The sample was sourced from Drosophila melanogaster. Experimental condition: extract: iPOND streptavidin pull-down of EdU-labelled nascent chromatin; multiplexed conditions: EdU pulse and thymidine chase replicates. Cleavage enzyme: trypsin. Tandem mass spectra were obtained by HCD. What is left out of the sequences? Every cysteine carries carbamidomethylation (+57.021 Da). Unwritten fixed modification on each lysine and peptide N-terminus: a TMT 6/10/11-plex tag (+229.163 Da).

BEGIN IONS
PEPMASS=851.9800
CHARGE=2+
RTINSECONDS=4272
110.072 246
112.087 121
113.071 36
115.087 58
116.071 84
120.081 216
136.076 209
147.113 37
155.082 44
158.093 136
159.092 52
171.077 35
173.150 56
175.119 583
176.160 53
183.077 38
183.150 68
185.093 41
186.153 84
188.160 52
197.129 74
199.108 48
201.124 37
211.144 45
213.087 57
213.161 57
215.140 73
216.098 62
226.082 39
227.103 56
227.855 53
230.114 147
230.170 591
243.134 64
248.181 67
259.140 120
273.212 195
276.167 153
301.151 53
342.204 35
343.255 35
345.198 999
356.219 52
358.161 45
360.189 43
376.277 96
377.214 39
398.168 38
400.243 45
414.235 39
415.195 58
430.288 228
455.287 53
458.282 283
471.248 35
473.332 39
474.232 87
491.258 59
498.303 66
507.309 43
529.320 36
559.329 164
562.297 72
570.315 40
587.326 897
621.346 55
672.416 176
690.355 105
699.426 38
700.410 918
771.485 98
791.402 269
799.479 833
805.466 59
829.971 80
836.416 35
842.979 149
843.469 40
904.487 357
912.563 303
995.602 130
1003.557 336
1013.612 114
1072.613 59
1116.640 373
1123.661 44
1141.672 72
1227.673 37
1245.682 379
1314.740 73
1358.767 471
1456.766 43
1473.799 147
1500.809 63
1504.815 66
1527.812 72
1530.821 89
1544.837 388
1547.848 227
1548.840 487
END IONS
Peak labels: 345.198 b1 | 700.410 b4 | 587.326 b3 | 799.479 b5 | 230.170 tag ion | 175.119 y1 | 1358.767 y12 | 1245.682 y11 | 1116.640 y10 | 904.487 y8 | 1003.557 y9 | 912.563 b6 | 458.282 b2 | 791.402 y7 | 430.288 a2 | 672.416 a4 | 559.329 a3 | 276.167 y2 | 842.979 precursor-18^2+ | 230.114 internal-TQ | 158.093 y1-17 | 995.602 b7-18 | 112.087 immonium R-17 | 259.140 y2-17 | 1013.612 b7 | 690.355 y6 | 771.485 a5 | 474.232 y4-17 | 197.129 internal-IT-18 | 215.140 internal-IT | 1141.672 b8 | 562.297 y5 | 243.134 internal-IE | 216.098 internal-NT | 491.258 y4 | 415.195 internal-TQAN | 213.161 internal-LV | 301.151 internal-TQA | 455.287 internal-IELV | 356.219 internal-IEL | 1123.661 b8-18 | 360.189 y3-17 | 843.469 precursor-17^2+ | 377.214 y3 | 414.235 internal-ITQA | 1227.673 y11-18 | 342.204 internal-ELV
Rank 1: DIELVITQANTTR
Conf.: secure, 99%
Other possibilities: -
Chemical formula: C70[13C]4H128N19[15N]O25 | Calculated monoisotopic mass: 1701.9464 Da | Source protein: Nascent polypeptide-associated complex subunit alpha (Nacalpha, Q94518)